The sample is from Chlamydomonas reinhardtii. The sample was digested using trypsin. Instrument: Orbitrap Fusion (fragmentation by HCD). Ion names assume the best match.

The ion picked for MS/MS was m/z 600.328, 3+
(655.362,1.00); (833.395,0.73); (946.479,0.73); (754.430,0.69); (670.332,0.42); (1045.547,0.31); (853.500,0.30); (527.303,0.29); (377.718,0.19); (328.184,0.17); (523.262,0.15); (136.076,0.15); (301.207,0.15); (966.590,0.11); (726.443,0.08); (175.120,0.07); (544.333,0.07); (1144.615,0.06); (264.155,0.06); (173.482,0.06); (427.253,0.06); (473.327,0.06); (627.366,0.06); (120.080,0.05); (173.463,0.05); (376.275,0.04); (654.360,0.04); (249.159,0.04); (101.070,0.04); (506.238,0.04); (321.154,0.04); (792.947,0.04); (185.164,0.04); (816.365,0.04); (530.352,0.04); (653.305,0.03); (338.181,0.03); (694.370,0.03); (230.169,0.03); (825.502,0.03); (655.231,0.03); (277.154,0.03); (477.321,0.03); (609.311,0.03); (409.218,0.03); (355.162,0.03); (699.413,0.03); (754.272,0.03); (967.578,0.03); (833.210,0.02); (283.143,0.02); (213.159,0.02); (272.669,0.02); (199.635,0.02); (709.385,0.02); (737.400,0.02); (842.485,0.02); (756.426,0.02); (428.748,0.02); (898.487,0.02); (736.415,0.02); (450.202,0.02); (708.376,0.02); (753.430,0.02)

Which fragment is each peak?
175.120: y1 +R
338.181: y2 +Y
409.218: y3 +A
523.262: y4 +N
670.332: y5 +F
833.395: y6 +Y
946.479: y7 +L
1045.547: y8 +V
1144.615: y9 +V
301.207: b1 +[TMT6plex]-A
527.303: b3 +PE
655.362: b4 +Q
754.430: b5 +V
853.500: b6 +V
966.590: b7 +L
321.154: y2-NH3
506.238: y4-NH3
653.305: y5-NH3
816.365: y6-NH3
736.415: b5-H2O
737.400: b5-NH3
627.366: a4
825.502: a6
185.164: int VL-CO
213.159: int VL
249.159: int LY-CO
277.154: int LY
355.162: int PEQ
101.070: immonium Q
120.080: immonium F
136.076: immonium Y
230.169: cleaved tag

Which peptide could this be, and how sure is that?
[TMT6plex]-APEQVVLYFNAYR
Confidence in the match: 0.99

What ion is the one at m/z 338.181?
Ion: y2. m/z: 338.181. Corresponds to the last 2 residues (YR), charge 1+.

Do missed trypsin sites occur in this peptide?
The peptide contains none.

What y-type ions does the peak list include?
y1, y2, y3, y4, y5, y6, y7, y8 and y9.

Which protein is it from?
Flagellar associated protein (CHLRE_02g081050v5, A0A2K3E0J7), residues 269 to 281.